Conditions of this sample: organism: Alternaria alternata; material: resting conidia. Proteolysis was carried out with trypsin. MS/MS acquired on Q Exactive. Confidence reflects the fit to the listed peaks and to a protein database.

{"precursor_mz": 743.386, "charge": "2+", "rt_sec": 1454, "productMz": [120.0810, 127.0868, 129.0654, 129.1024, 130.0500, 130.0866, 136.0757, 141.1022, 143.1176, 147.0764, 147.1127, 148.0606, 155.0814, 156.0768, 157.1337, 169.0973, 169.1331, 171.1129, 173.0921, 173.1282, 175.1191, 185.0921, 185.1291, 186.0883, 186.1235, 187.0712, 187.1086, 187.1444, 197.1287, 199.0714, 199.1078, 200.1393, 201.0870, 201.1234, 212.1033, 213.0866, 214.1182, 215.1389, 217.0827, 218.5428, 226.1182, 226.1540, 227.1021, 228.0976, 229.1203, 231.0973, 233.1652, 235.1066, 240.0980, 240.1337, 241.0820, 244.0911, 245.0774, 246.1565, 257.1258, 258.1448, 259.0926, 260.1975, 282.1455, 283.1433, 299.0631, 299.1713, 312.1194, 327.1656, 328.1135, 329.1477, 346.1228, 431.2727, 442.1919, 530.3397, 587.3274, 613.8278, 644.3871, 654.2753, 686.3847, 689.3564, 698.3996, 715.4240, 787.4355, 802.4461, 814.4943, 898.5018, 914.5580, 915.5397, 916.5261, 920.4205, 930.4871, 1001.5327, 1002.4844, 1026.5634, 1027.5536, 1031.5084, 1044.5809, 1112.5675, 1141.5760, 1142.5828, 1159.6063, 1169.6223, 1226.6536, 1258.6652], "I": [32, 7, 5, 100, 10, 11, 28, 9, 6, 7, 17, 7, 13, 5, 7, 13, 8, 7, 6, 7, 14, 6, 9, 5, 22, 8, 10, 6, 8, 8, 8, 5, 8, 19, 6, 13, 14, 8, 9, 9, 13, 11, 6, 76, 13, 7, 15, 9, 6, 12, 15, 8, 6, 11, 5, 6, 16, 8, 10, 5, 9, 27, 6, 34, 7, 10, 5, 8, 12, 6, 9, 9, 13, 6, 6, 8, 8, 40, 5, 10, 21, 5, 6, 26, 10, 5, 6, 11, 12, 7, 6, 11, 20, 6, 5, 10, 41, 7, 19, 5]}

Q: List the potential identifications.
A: (ac)-ANVDETVANVQRK
Conf.: near certain

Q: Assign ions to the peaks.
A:
129.1024 y1-H2O
130.0866 y1-NH3
147.1127 y1
228.0976 b2
299.1713 a3
327.1656 b3
328.1135 int(DET-H2O)
329.1477 int(NVD)
346.1228 int(DET)
431.2727 y3
442.1919 b4
530.3397 y4
644.3871 y5
654.2753 b6-H2O
698.3996 y6-NH3
715.4240 y6
814.4943 y7
898.5018 y8-NH3
915.5397 y8
1026.5634 y9-H2O
1027.5536 y9-NH3
1044.5809 y9
1142.5828 y10-NH3
1159.6063 y10
1258.6652 y11

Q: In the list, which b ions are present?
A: b2, b3 and b4.

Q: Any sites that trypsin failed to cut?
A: Yes; the enzyme missed 1, after R12.

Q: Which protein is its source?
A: protein kinase C (AA0117_g124, A0A4Q4NUI9, Alternaria alternata), residues 2 to 14 (other genes whose proteins hold it: 1).